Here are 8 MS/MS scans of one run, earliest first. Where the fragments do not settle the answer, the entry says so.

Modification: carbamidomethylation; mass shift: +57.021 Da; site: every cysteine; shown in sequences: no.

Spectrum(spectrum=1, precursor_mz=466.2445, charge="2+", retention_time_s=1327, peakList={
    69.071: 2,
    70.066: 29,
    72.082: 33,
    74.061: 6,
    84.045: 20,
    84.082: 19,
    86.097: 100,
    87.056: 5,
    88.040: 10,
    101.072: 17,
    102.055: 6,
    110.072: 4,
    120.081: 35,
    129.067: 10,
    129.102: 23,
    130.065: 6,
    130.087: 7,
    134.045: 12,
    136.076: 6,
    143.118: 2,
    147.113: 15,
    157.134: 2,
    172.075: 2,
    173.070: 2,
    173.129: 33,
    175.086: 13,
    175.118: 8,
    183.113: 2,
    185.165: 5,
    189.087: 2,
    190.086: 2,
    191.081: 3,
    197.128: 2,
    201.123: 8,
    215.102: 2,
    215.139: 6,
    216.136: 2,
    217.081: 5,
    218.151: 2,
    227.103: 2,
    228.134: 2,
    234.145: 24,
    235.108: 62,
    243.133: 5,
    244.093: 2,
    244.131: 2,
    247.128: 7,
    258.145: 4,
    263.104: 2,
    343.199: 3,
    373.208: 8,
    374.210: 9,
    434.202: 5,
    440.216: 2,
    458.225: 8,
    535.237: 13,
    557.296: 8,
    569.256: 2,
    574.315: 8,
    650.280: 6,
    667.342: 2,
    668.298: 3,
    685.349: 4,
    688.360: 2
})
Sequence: KDVDVQID
Reliability: 0.85
Could also be: other (0.15)
Chemical formula: C39H66N10O16
Intensity explained: 38%
Peptide ends: one end was not made by the enzyme
Peak assignments: imm. L/I 86.097 | imm. V 72.082 | imm. Q-17 84.045 | imm. K-17 84.082 | imm. Q 101.072 | y1 134.045 | imm. D 88.040 | b4 458.225 | b5 557.296 | y2 247.128 | b6 685.349 | b3 343.199 | b4-18 440.216 | b6-18 667.342 | b2 244.131 | b2-17 227.103 | y6 688.360 | a2 216.136

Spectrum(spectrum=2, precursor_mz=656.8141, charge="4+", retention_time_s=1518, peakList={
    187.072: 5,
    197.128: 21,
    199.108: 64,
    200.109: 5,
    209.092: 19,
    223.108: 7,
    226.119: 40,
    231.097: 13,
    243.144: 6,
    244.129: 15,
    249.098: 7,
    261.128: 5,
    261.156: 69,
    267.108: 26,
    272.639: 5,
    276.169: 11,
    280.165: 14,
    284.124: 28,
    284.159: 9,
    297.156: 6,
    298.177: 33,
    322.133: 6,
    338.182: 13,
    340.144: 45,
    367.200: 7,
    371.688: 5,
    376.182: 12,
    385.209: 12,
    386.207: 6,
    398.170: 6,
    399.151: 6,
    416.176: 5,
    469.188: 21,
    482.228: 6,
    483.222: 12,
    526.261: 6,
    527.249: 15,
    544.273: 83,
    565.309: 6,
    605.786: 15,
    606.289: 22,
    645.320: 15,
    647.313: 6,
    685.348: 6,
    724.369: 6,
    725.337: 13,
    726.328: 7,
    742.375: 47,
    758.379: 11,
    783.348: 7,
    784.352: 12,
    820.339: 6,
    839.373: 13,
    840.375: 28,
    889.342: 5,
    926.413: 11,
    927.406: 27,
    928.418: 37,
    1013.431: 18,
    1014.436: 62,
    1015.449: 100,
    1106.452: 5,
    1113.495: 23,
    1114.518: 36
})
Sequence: MAHETSYSAQFKGEANKPTPADNK isolated at M+2
Reliability: 0.85
Could also be: MAHETSYSAQFKGEAN(deam)KPTPADNK isolated at M+1 (0.05)
Chemical formula: C112H172N32O39S
Intensity explained: 37%
Peak assignments for the leading candidate: y5 544.273 | y2 261.156 | y7 742.375 | b3 340.144 | PAD internal 284.124 | b4 469.188 | y2-17 244.129 | y5-17 527.249 | y6 645.320 | y7-17 725.337 | y3 376.182 | b14^2 784.352 | PTPA internal 367.200 | PADN internal 398.170 | b3-18 322.133 | y7-18 724.369 | y5-18 526.261 | y2-18 243.144 | PTPAD internal 482.228 | y13^2 685.348 | b7 820.339 | b8-18 889.342 | y7^2 371.688 | b10 1106.452 | y5^2 272.639

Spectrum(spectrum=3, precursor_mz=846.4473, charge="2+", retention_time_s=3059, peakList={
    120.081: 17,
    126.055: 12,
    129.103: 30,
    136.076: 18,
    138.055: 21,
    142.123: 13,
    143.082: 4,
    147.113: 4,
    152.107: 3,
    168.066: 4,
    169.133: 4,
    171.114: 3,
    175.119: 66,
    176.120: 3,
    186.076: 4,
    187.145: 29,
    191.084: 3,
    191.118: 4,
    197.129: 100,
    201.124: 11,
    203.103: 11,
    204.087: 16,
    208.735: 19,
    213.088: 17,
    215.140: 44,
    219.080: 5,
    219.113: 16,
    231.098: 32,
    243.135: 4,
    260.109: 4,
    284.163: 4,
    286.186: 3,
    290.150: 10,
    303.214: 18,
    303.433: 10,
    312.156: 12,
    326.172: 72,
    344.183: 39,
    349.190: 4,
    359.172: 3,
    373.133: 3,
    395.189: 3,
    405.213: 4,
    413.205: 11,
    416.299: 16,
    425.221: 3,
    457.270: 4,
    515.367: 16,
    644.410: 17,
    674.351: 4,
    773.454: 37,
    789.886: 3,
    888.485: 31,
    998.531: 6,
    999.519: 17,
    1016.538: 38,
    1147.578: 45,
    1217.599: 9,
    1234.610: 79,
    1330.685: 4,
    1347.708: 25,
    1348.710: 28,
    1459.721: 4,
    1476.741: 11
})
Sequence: LTELSMQDEEVIKR isolated at M+1
Reliability: 0.99
Chemical formula: C71H123N19O26S
Intensity explained: 75%
Peak assignments: b2-18 197.129 | y10 1234.610 | b3-18 326.172 | y1 175.119 | y9 1147.578 | b2 215.140 | b3 344.183 | y8 1016.538 | y6 773.454 | TE internal 231.098 | y7 888.485 | a2 187.145 | y11 iso1 1348.710 | y11 1347.708 | y2 303.214 | TE-18 internal 213.088 | y5 644.410 | y8-17 999.519 | y3 416.299 | y4 515.367 | LS internal 201.124 | y12 1476.741 | TE-28 internal 203.103 | y8-18 998.531 | SM internal 219.080 | EL internal 243.135 | y11^2 674.351 | MQ internal 260.109 | b4 457.270 | y12-17 1459.721 | SM-28 internal 191.084 | y1 iso1 176.120 | y2-17 286.186

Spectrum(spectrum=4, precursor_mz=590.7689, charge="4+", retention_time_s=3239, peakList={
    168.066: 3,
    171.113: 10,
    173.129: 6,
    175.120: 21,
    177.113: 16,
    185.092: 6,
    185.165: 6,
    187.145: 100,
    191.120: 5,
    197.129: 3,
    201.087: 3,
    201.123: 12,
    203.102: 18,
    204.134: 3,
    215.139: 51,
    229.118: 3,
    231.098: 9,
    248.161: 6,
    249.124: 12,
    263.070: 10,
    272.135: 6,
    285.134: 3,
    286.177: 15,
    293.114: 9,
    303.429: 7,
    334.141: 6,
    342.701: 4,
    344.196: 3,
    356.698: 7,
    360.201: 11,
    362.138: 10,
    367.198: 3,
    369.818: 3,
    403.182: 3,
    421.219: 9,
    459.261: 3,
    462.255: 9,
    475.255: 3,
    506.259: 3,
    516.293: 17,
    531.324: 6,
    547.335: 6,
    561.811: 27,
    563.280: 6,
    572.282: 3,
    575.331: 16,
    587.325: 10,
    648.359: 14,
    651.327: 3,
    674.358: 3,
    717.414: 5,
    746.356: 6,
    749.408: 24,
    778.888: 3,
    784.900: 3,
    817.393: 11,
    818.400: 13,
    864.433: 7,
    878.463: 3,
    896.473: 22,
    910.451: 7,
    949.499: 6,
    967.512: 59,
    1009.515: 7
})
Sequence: TEGNEQMKGENFEAAAHFYGK isolated at M+2
Reliability: 0.40
Could also be: TEGNEQMKGEN(deam)FEAAAHFYGK isolated at M+1 (0.10); TEGN(deam)EQMKGENFEAAAHFYGK isolated at M+1 (0.05); other (0.45)
Peak assignments for the leading candidate: a2 203.102 | y4-17^2 249.124 | b2 231.098 | y8 864.433 | y3 367.198 | y2 204.134 | y5 651.327

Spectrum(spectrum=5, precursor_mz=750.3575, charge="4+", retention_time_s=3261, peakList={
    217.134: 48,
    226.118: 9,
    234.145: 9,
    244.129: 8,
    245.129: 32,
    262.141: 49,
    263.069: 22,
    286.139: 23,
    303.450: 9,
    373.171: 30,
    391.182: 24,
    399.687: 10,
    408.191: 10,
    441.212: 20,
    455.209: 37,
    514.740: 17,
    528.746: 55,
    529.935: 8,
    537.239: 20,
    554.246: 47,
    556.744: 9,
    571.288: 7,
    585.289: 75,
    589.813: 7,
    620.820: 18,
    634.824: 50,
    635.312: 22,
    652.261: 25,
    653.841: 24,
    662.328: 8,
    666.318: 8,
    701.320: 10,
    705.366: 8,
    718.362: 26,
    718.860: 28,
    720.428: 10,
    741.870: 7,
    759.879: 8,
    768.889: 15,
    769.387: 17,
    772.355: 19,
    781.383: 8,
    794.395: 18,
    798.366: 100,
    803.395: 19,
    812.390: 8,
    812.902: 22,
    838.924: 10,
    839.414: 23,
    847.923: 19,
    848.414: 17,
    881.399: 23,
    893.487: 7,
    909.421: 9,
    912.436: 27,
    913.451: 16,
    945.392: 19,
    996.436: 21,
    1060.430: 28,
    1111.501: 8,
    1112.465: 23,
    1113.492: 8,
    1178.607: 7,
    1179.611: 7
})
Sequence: VADKDHKVEGVGAETSAELDM(ox)PFYEDK isolated at M+2
Reliability: 0.99
Chemical formula: C129H198N32O48S
Intensity explained: 59%
Peak assignments: y6 798.366 | y2 262.141 | PF-28 internal 217.134 | y4 554.246 | PF internal 245.129 | y3-18 373.171 | b14^2 iso1 718.860 | y8 1060.430 | b18^2 912.436 | b14^2 718.362 | PFYED internal 652.261 | b13^2 653.841 | y3 391.182 | b3 286.139 | b17-17^2 839.414 | y7-64 881.399 | DM(ox) internal 263.069 | y8-64 996.436 | b16-18^2 803.395 | b17^2 847.923 | y7 945.392 | b15^2 iso1 769.387 | b15^2 768.889 | y6^2 399.687 | b17-18^2 838.924 | PFY internal 408.191 | y5 701.320 | b6 666.318 | b16^2 812.390 | y2-18 244.129 | b15-18^2 759.879 | b8 893.487 | b11 iso1 1179.611 | b11^2 589.813 | b11 1178.607

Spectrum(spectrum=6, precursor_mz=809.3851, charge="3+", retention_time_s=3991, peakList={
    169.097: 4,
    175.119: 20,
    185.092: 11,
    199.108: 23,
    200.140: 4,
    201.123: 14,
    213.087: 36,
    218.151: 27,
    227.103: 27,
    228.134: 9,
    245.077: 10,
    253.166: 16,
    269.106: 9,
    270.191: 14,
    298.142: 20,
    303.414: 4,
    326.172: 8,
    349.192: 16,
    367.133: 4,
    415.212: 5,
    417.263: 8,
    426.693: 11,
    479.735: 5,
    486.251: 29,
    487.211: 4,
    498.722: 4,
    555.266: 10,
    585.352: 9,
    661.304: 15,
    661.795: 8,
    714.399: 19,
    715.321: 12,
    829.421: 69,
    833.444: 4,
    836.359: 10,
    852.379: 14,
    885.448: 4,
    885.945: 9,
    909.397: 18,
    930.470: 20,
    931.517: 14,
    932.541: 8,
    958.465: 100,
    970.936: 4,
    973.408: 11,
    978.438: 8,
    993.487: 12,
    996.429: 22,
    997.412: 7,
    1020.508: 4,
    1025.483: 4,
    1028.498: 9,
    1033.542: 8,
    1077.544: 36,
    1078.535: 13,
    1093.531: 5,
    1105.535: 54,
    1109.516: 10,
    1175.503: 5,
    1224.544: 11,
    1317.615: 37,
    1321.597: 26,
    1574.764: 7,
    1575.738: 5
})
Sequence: LRFPAEDEFPDLSGHNN(deam)HMAK
Reliability: 0.70
Could also be: LRFPAEDEFPDLSGHN(deam)NHMAK (0.30)
Peak assignments for the leading candidate: b8 958.465 | b7 829.421 | b9 1105.535 | b11 1317.615 | PD internal 213.087 | a9 1077.544 | y4 486.251 | y2 218.151 | y12 1321.597 | y9 996.429 | PAE internal 298.142 | a8 930.470 | b6 714.399 | y8 909.397 | y3 349.192 | b2-17 253.166 | y12^2 661.304 | y2-17 201.123 | y7 852.379 | b2 270.191 | y6 715.321 | y11 1224.544 | PD-28 internal 185.092 | y7^2 426.693 | y10 1109.516 | y10^2 555.266 | ED internal 245.077 | b5 585.352 | HM internal 269.106 | PDL internal 326.172 | b3 417.263 | b14 1574.764 | b7^2 415.212 | b8^2 479.735 | y9^2 498.722 | b17^2 970.936 | PA internal 169.097 | y2-18 200.140

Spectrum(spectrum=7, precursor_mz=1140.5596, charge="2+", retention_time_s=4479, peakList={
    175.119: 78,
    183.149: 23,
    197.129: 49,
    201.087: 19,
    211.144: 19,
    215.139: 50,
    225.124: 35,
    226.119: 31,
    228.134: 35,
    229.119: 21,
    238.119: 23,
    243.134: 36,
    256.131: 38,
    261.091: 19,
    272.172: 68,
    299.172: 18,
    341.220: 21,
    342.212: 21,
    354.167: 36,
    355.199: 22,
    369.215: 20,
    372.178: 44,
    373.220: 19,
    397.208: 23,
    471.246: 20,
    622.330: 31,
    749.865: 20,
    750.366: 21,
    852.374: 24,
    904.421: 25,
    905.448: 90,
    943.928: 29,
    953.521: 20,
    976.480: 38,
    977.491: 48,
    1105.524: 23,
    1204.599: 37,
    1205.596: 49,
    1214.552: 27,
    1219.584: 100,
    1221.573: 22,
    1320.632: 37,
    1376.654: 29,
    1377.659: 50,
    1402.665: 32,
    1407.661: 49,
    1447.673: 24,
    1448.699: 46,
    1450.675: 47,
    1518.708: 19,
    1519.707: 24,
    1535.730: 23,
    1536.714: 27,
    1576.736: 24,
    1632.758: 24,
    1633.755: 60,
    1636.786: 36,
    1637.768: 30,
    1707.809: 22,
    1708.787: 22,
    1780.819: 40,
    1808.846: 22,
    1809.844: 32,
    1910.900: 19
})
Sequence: EIEVTATQSTPAFLCEETPR isolated at M+1
Reliability: 0.98
Chemical formula: C97H155N25O36S
Intensity explained: 35%
Peak assignments: y10 1219.584 | y1 175.119 | y2 272.172 | a2 215.139 | y12 1407.661 | b3 372.178 | y11 1320.632 | b2 243.134 | b3-18 354.167 | b2-18 225.124 | y16 iso1 1809.844 | y7 904.421 | y13-17 iso1 1519.707 | y13 1535.730 | y15 1707.809 | y16 1808.846 | b4 471.246 | y3 373.220 | y13-17 1518.708

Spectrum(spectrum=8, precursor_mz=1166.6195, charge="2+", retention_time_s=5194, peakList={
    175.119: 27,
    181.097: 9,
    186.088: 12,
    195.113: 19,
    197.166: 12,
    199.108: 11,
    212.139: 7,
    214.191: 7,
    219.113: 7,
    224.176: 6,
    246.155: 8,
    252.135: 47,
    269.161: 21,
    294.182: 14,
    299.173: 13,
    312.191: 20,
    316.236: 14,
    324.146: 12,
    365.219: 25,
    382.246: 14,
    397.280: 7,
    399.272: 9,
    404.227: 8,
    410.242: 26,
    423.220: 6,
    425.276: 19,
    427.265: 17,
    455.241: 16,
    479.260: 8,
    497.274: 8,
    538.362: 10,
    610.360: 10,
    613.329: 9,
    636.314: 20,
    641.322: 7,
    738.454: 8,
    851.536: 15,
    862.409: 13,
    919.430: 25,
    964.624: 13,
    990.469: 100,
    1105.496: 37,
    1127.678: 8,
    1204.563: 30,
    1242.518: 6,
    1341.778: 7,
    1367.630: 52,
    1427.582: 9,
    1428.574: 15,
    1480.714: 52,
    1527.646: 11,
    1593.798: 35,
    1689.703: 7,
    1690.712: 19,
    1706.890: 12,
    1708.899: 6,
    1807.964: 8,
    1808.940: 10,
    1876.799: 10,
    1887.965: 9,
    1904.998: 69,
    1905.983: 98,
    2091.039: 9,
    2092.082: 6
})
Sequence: KIGQPTLLLYVDAGPETMTQR isolated at M+1
Reliability: 0.99
Chemical formula: C103H171N27O32S
Intensity explained: 60%
Peak assignments: y9 990.469 | y17 1904.998 | y12 1367.630 | y13 1480.714 | y10 1105.496 | y14 1593.798 | y11 1204.563 | y1 175.119 | b4-17 410.242 | y8 919.430 | PTL internal 312.191 | y5 636.314 | PTLL internal 425.276 | b4 427.265 | b8 851.536 | PTL-18 internal 294.182 | b9 964.624 | IGQ internal 299.173 | y7 862.409 | GQ internal 186.088 | y15 1706.890 | PT internal 199.108 | PTLLL internal 538.362 | y17-17 1887.965 | a4 399.272 | PT-18 internal 181.097 | b7 738.454 | y3 404.227 | b10 1127.678 | b12 1341.778 | a2 214.191 | b2-18 224.176

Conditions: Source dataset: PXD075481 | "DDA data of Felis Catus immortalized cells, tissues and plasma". The specimen is from Felis catus. The sample: material: brain tissue; health: healthy. The digestion used trypsin. Instrument used: Q Exactive HF. Fragmentation used: HCD.